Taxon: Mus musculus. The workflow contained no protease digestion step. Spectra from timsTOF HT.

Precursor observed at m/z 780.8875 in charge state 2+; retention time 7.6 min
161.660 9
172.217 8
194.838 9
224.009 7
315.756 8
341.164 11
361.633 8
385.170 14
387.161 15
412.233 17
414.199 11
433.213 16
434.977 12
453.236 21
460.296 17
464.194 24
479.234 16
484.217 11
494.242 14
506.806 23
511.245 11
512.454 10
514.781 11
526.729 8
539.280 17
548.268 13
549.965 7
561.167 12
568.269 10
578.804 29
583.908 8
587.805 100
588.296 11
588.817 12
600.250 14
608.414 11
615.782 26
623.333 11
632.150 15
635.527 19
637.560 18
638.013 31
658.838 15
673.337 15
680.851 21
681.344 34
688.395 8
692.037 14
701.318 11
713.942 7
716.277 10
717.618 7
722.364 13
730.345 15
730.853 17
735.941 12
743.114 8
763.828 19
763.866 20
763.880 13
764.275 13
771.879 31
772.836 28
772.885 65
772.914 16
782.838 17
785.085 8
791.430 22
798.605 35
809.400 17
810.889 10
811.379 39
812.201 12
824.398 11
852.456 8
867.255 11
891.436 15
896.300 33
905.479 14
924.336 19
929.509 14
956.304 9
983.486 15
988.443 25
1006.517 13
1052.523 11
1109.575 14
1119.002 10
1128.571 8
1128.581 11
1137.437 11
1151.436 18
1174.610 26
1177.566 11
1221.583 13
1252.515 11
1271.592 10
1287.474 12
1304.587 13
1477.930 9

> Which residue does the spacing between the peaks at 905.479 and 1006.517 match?
The match is threonine (T): gap 101.038, residue mass 101.048.

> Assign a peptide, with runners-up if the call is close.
{"EAWPATDKTKREE": "confident"}

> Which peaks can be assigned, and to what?
387.16 b3; 453.24 y7++; 484.22 b4; 539.28 y9++; 578.80 y10-H2O++; 587.81 y10++; 680.85 y11++; 771.88 prec-H2O++; 905.48 y7; 1006.52 y8; 1128.57 b10; 1174.61 y10

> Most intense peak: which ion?
For m/z 587.805, the assignment is y10++: the last 10 residues (PATDKTKREE), charge 2+.

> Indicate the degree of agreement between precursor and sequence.
Taking 780.8863 as the calculated m/z, the error equals +1.6 ppm.